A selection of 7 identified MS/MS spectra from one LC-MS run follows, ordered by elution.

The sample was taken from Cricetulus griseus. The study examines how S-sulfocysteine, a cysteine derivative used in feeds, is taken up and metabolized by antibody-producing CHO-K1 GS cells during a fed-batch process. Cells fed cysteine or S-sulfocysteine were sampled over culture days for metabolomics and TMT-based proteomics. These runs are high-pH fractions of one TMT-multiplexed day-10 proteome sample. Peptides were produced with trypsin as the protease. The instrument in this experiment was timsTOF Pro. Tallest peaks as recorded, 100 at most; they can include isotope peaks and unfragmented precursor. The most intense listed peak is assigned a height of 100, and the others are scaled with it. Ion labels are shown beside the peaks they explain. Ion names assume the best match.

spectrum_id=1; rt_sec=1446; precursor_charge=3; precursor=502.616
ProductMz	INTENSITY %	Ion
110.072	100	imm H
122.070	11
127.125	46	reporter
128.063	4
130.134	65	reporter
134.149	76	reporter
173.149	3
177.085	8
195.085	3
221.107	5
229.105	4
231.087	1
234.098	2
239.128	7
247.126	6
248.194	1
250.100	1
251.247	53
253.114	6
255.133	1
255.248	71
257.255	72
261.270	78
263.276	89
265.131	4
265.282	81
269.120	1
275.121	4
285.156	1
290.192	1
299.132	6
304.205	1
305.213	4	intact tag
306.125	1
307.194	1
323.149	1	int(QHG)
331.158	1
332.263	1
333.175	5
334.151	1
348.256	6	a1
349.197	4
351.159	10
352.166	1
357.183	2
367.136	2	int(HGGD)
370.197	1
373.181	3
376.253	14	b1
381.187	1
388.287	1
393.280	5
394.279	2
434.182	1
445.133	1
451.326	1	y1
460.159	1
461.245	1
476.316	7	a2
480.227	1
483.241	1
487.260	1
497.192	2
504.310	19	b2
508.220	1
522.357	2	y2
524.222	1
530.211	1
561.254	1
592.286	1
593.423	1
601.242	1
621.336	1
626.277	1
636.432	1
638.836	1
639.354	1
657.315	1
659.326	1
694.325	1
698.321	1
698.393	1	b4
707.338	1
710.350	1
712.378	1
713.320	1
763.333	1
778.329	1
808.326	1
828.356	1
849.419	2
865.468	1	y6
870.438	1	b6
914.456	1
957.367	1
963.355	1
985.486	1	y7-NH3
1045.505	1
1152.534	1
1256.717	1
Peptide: [+304.2071]-AQHGGDNAK[+304.2071] (confidence 0.90)
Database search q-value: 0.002

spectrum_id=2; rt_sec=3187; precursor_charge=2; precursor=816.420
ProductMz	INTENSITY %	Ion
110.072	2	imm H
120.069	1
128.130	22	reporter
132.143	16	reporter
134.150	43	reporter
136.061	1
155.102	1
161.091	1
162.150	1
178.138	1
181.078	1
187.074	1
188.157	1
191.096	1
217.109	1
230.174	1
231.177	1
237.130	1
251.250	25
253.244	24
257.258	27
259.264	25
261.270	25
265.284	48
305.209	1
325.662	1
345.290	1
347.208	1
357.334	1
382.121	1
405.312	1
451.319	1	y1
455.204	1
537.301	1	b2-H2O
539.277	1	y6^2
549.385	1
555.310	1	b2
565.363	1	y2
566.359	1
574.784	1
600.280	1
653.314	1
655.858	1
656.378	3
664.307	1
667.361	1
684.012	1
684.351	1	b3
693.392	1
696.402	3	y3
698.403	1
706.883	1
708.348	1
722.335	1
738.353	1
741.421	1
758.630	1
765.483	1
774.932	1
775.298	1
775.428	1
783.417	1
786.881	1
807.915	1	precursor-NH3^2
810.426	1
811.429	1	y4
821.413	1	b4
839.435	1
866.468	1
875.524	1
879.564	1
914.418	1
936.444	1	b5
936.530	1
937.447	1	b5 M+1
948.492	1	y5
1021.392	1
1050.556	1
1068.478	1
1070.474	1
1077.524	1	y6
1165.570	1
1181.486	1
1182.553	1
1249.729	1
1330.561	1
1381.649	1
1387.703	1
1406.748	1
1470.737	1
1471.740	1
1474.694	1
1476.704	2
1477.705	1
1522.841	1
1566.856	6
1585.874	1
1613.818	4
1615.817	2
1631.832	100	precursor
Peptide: [+304.2071]-YSEHDMNK[+304.2071] (confidence 0.90)
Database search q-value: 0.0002

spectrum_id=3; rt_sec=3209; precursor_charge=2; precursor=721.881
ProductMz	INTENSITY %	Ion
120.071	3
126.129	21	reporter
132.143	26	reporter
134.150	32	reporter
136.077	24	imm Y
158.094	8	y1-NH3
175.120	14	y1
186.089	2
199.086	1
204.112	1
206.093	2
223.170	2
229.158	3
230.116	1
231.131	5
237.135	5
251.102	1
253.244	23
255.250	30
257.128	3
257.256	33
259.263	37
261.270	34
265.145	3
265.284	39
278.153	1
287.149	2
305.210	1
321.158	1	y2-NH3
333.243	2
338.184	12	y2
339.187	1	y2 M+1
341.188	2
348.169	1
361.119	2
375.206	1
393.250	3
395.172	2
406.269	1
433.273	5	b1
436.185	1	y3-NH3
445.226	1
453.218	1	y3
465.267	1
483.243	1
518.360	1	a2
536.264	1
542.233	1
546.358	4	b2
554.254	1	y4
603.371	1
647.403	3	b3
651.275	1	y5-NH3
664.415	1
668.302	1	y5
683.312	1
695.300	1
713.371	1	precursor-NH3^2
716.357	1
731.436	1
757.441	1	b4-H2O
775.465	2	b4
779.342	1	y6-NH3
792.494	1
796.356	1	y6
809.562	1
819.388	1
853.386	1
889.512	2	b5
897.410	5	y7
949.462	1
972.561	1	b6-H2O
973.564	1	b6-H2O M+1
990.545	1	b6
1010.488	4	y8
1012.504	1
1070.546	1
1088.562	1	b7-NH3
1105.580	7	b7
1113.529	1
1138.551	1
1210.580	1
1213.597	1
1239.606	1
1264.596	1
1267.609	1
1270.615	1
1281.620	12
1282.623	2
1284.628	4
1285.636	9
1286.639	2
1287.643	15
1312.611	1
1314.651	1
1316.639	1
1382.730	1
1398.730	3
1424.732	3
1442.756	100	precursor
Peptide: [+304.2071]-QITQNTDYR (confidence 0.99)
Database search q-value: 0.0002

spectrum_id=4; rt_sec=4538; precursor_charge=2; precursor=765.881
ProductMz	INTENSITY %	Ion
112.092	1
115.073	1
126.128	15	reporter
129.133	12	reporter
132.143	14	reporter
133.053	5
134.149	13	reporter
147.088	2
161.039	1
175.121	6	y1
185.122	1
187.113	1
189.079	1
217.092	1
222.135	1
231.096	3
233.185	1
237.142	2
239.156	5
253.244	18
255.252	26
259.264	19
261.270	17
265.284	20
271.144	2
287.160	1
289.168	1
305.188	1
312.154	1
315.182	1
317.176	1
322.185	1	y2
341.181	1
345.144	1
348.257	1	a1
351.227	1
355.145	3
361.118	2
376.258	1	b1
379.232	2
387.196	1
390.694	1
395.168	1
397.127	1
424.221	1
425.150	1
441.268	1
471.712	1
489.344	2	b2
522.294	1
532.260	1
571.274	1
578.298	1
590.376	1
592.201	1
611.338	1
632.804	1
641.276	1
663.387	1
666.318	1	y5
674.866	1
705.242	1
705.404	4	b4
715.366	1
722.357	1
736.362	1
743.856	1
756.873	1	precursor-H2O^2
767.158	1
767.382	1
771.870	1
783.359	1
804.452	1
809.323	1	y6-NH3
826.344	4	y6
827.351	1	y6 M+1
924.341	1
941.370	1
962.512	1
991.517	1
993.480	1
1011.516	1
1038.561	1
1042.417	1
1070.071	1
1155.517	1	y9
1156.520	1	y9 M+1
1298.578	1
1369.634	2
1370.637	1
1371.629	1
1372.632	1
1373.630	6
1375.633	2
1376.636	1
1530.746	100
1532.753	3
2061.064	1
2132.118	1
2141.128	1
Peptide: [+304.2071]-ALTDC[+57.0215]QSEFR (confidence 0.90)
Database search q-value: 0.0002

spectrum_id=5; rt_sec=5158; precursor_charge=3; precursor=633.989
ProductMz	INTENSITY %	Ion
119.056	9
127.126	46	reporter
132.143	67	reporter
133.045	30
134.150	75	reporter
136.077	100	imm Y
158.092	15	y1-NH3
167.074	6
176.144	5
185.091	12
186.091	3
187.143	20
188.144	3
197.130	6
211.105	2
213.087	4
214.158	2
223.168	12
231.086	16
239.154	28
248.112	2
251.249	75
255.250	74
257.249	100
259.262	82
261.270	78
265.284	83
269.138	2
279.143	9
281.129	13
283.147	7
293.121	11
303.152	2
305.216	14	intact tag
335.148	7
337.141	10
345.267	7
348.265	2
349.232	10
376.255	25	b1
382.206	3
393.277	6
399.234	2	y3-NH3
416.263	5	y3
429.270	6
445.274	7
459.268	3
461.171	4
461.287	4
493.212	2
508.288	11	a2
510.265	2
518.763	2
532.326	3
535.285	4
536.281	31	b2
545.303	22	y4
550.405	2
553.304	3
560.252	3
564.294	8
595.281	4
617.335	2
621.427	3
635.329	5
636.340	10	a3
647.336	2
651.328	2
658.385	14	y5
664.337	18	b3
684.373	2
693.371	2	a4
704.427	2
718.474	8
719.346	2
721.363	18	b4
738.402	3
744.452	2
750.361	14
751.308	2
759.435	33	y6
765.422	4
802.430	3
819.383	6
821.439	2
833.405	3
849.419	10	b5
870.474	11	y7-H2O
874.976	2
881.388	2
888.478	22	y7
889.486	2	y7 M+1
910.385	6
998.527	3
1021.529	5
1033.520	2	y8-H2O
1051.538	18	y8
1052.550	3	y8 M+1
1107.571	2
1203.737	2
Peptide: [+304.2071]-AC[+57.0215]QGQYETIEQLR (confidence 0.99)
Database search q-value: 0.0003

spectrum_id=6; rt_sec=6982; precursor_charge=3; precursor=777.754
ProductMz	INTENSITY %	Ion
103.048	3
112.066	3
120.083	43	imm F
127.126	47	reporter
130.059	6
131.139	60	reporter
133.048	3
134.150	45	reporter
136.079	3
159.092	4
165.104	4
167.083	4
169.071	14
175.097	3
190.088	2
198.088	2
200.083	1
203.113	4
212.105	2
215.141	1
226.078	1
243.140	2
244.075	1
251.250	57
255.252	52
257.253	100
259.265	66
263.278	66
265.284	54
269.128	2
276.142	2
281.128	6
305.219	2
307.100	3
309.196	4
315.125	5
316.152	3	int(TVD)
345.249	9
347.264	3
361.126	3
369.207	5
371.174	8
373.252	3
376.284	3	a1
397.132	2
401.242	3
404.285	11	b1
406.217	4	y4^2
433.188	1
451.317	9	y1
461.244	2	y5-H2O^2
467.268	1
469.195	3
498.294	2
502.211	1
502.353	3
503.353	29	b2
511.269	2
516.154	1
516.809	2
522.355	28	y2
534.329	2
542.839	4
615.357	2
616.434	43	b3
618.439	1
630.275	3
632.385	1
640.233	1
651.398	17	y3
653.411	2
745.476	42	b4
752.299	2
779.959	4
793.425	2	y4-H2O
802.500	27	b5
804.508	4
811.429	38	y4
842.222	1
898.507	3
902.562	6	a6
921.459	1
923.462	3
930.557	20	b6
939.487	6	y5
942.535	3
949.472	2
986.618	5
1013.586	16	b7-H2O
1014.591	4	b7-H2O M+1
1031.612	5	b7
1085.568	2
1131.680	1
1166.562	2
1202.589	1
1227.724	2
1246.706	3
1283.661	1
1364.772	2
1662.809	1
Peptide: [+304.2071]-VVIEGQTVDFQC[+57.0215]EAK[+304.2071] (confidence 0.99)
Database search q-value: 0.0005 | Species: Cricetulus griseus

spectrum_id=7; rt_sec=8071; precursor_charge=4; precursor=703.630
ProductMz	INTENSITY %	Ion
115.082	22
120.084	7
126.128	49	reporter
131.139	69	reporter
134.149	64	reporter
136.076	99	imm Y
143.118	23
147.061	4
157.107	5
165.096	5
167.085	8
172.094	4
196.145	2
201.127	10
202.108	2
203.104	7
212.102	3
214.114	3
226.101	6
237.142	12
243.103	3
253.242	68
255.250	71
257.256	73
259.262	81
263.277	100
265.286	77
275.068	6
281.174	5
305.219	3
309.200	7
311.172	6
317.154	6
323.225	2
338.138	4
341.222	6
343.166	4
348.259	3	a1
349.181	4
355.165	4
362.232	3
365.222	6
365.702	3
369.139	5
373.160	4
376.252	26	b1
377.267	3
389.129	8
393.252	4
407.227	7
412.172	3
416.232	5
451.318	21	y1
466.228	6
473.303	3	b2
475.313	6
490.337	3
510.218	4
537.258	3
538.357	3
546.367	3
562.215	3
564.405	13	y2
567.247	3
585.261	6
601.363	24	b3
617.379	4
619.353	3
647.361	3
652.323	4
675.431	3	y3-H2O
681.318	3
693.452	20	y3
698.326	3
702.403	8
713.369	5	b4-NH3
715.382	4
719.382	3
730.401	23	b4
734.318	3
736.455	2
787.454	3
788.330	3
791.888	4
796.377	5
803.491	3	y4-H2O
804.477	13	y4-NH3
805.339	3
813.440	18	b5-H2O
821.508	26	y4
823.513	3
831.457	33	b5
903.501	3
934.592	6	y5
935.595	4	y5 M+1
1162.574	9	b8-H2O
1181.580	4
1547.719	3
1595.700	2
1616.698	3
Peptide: [+304.2071]-APQETYADIGGLDNQIQEIK[+304.2071] (confidence 0.99)
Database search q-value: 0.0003